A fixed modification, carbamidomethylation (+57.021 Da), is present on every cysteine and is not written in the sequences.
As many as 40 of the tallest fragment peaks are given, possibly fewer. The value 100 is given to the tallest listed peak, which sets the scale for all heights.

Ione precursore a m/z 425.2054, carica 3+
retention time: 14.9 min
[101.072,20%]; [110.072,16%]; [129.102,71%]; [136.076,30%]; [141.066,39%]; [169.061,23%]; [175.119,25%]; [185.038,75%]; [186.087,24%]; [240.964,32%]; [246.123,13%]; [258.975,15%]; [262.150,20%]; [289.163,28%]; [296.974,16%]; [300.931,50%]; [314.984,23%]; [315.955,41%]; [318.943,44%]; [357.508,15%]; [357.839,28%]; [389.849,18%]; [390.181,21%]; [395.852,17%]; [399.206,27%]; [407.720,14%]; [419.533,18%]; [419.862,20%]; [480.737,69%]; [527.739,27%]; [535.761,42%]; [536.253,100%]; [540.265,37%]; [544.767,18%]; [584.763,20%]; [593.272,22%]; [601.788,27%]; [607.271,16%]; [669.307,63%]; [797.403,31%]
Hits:
* ANQYKENHNR (prob. 99%)
Chemical formula: C52H80N20O18; Intensity explained: 49%; Organism: Homo sapiens; Order not shown by the fragments: N7-H8
Assigned peaks: 175.119 y1 | 289.163 y2 | 540.265 y4 | 669.307 y5 | 797.403 y6 | 399.206 y6²⁺ | 480.737 y7²⁺ | 544.767 y8²⁺ | 601.788 y9²⁺ | 186.087 b2 | 535.761 y8-H2O²⁺ | 536.253 y8-NH3²⁺ | 593.272 y9-NH3²⁺ | 169.061 b2-NH3 | 419.533 parent-NH3³⁺ | 101.072 Imm-Q | 110.072 Imm-H | 136.076 Imm-Y

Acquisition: The sample originates from Homo sapiens. Experimental condition: strain: HCC1143; material: cells; extract: HLA class I bound peptides (immunoprecipitation); method: Q Exactive. Fragmentation mode: HCD.